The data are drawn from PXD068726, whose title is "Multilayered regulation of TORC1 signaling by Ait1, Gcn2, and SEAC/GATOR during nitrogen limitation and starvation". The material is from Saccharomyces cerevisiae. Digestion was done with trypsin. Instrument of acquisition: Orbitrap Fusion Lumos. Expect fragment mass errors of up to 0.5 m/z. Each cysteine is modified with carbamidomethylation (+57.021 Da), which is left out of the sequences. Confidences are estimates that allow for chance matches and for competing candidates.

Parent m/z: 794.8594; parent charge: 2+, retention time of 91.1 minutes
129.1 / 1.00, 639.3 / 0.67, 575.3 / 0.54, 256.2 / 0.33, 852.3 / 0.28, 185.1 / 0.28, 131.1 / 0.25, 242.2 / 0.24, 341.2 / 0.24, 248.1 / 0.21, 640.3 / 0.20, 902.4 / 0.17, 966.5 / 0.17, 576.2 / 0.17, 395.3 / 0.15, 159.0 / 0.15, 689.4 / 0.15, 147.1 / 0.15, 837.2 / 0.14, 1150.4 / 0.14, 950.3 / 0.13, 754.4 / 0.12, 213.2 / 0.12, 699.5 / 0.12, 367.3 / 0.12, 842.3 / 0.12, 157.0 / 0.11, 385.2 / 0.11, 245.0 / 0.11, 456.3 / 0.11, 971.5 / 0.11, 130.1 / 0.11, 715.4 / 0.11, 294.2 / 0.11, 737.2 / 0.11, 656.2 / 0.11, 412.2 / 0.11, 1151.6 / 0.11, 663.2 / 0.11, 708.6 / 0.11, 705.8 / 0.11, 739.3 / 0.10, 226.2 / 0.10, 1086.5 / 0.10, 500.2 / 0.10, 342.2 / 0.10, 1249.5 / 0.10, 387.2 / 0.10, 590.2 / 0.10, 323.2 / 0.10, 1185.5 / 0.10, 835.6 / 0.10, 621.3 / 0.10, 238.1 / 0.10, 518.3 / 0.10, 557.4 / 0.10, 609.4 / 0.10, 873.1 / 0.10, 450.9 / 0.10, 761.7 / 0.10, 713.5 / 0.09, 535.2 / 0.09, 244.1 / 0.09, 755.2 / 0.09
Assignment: IKVDS[Phospho]PDDPFM[Oxidation]TK, 0.99
PTMs: phosphorylation on S5 and oxidation on M11
Theoretical neutral mass: 1587.6892 Da
Precursor mass error: +9.5 ppm
Matched intensity: 41%
Bonds covered: 9 of 12
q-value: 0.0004
Source protein: Mediator of RNA polymerase II transcription subunit 15 (GAL11, P19659)
Residues: 1030-1042
Measured neutral mass: 1587.704 Da
Stretches of unproven order: I1-K2, P6-D7, P9-F10
Labelled peaks: [(147.1, "y1"), (248.1, "y2"), (395.3, "y3"), (639.3, "y5"), (754.4, "y6"), (966.5, "y8"), (242.2, "b2"), (341.2, "b3"), (456.3, "b4"), (950.3, "b8"), (129.1, "y1-H2O"), (621.3, "y5-H2O"), (1150.4, "y10-H3PO4"), (1249.5, "y11-H3PO4"), (323.2, "b3-H2O"), (852.3, "b8-H3PO4 or y7-NH3"), (640.3, "y5 13C"), (1151.6, "y10-H3PO4 13C")]